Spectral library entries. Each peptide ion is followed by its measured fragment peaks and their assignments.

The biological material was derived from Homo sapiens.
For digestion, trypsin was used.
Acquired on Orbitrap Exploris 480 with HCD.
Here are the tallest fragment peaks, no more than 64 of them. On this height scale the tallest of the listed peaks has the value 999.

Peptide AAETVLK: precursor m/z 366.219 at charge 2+
[120.081 82]
[129.066 34]
[129.103 363] "y(1)-H2O"
[130.065 30]
[130.087 232] "y(1)-NH3"
[136.076 99]
[143.082 914] "b(2)"
[147.113 513] "y(1)"
[155.082 33]
[157.134 77]
[158.092 63]
[169.133 33]
[171.112 29]
[173.092 111] "internal AE-CO"
[173.129 96] "internal TV-CO"
[175.119 216]
[182.129 61]
[183.113 129] "internal TV-H2O"
[193.109 81]
[195.076 40]
[197.129 60]
[201.087 126] "internal AE"
[201.124 134] "internal TV"
[213.088 117] "internal ET-H2O"
[215.139 34]
[228.580 51]
[231.098 101] "internal ET"
[242.187 108] "y(2)-H2O"
[260.197 680] "y(2)"
[266.150 53]
[269.107 30]
[284.125 90] "internal AET-H2O"
[294.145 80]
[302.135 147] "internal AET"
[304.161 34]
[307.119 110]
[312.156 324] "internal ETV-H2O"
[314.207 41] "internal TVL"
[321.694 49] "y(6)-H2O++"
[330.166 255] "internal ETV"
[355.196 34]
[357.201 85]
[359.266 204] "y(3)"
[373.207 37]
[383.193 128]
[401.203 120] "internal AETV"
[417.245 43]
[443.248 34] "internal ETVL"
[454.228 33] "b(5)-H2O"
[460.313 459] "y(4)"
[464.262 107]
[472.248 43]
[483.258 34]
[489.279 58]
[496.273 33]
[504.278 209]
[516.312 34]
[548.306 91]
[553.334 56]
[571.345 357] "y(5)-H2O"
[589.356 999] "y(5)"
[595.302 137]
[642.382 117] "y(6)-H2O"
[660.393 781] "y(6)"
How sure: 99%

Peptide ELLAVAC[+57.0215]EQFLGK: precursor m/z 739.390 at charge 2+
[120.081 180] "imm F"
[129.103 140] "y(1)-H2O"
[130.087 67] "y(1)-NH3"
[133.043 42] "imm C(cam)"
[136.076 86]
[143.118 92] "internal AV-CO"
[147.113 134] "y(1)"
[157.134 78] "internal LA-CO"
[159.092 44]
[171.113 83] "internal AV"
[175.119 66]
[183.113 42]
[185.129 133] "internal LA"
[185.165 154]
[197.129 93]
[199.181 65] "internal LL-CO"
[204.135 232] "y(2)"
[213.160 96]
[215.139 630] "a(2)"
[225.124 116] "b(2)-H2O"
[227.176 52] "internal LL"
[228.580 54]
[232.076 45] "internal AC[+57.0215]"
[243.134 652] "b(2)"
[246.127 69]
[278.150 42]
[284.197 60] "internal LAV"
[296.161 44]
[298.212 41] "internal LLA"
[310.213 72]
[314.171 45]
[317.219 96] "y(3)"
[338.208 375] "b(3)-H2O"
[356.218 288] "b(3)"
[371.157 51]
[392.227 48]
[409.245 199] "b(4)-H2O"
[413.243 67]
[418.139 80] "internal C[+57.0215]EQ"
[427.255 184] "b(4)"
[464.287 170] "y(4)"
[489.177 53] "internal AC[+57.0215]EQ"
[565.209 58] "internal C[+57.0215]EQF"
[592.347 83] "y(5)"
[636.245 127]
[702.392 87]
[721.393 113] "y(6)"
[735.312 56]
[749.330 57]
[783.449 129]
[801.457 89]
[806.349 78]
[861.441 43]
[881.420 355] "y(7)"
[897.490 41]
[914.543 165]
[952.456 999] "y(8)"
[1051.525 559] "y(9)"
[1070.628 53]
[1122.563 491] "y(10)"
[1218.599 63]
[1235.648 177] "y(11)"
[1289.608 74]
[1445.723 82]
How sure: 99%